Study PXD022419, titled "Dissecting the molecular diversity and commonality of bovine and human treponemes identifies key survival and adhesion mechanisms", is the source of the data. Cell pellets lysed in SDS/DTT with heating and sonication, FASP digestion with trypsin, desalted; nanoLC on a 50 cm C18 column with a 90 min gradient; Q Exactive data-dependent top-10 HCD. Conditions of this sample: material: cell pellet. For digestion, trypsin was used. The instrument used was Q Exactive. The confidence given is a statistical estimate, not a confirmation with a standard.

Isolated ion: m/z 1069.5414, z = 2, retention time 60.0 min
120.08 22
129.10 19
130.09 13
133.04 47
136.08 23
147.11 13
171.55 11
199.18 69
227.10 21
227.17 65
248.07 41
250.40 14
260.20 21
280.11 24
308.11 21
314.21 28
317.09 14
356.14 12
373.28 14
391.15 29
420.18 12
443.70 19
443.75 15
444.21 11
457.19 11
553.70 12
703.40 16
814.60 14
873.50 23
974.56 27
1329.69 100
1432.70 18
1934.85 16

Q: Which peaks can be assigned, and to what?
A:
* 120.08 = immonium F
* 129.10 = y1-H2O+
* 130.09 = y1-NH3+
* 133.04 = immonium C(cam)
* 147.11 = y1+
* 199.18 = a2+
* 227.10 = int PE
* 227.17 = b2+
* 248.07 = int SC(cam)
* 260.20 = y2+
* 280.11 = int C(cam)F-CO
* 308.11 = int C(cam)F
* 314.21 = b3+
* 356.14 = int PEE
* 373.28 = y3+
* 444.21 = int INSE
* 457.19 = int TPEE
* 703.40 = y6+
* 873.50 = y8+
* 974.56 = y9+
* 1329.69 = y12+

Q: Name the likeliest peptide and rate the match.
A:
1. ILSSC(cam)FTPEETGINSELIK | secure, 99%

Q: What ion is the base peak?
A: At m/z 1329.69: y12+, corresponding to the last 12 residues (PEETGINSELIK), charge 1+.